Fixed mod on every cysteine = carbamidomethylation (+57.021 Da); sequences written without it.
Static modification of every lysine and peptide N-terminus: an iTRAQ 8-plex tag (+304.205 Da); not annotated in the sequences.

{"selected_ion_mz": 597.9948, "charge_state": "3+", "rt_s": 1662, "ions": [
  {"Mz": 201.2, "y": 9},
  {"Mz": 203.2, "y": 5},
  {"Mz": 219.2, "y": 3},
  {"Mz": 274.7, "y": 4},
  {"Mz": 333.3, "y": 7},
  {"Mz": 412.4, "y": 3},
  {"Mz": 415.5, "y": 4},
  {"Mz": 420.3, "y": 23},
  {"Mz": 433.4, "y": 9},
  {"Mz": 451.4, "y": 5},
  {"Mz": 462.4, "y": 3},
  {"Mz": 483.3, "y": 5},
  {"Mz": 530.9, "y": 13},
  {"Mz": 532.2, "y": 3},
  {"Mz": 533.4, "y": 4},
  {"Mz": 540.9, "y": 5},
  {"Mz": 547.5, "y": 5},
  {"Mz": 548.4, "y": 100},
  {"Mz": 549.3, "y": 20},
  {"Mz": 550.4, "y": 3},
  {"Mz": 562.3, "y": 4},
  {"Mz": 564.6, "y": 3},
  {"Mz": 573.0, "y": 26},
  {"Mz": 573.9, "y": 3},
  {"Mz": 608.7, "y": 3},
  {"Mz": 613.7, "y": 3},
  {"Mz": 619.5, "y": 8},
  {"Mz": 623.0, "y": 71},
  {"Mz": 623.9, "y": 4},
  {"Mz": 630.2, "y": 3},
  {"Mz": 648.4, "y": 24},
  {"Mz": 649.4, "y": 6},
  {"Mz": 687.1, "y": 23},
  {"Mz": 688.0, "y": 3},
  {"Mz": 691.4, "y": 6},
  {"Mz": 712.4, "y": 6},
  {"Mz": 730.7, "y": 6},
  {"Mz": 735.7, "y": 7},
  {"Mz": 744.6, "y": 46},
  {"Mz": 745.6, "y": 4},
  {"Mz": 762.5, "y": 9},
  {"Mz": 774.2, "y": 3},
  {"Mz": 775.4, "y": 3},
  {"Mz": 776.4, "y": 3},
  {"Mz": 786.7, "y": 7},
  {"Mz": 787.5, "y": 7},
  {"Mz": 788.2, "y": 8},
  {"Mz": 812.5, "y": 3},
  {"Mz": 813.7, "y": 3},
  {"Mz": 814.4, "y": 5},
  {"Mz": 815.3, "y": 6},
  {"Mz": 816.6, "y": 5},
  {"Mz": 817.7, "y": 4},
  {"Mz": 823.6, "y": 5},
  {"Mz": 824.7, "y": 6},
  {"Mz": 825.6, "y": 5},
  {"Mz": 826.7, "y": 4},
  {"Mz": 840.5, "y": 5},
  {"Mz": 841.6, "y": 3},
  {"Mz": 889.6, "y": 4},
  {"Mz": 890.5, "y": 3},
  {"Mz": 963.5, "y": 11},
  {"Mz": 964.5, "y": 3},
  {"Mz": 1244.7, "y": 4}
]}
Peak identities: [(573.0, "y7++"), (648.4, "b3"), (687.1, "y9++"), (420.3, "b1"), (333.3, "y3"), (712.4, "y6"), (649.4, "b3 M+1"), (730.7, "b7++"), (540.9, "b4++"), (533.4, "b2"), (462.4, "y4")]
Top hit: DLDKYSESAR - firm
Modified residues: only the fixed ones
Theoretical neutral mass: 1790.9624 Da
Intensity explained: 22%
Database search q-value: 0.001

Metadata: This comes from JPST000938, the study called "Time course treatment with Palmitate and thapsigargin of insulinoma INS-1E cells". The sample material stems from Rattus rattus. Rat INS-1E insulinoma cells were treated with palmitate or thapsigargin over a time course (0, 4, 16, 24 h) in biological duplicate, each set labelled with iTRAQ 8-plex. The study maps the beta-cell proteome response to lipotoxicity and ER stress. The sample: material: INS-1E insulinoma cells; strain: INS-1E. The protease here was trypsin. Peptides were fragmented with CID and the spectra were recorded on LTQ Orbitrap Velos. Expect fragment mass errors of up to 0.5 m/z.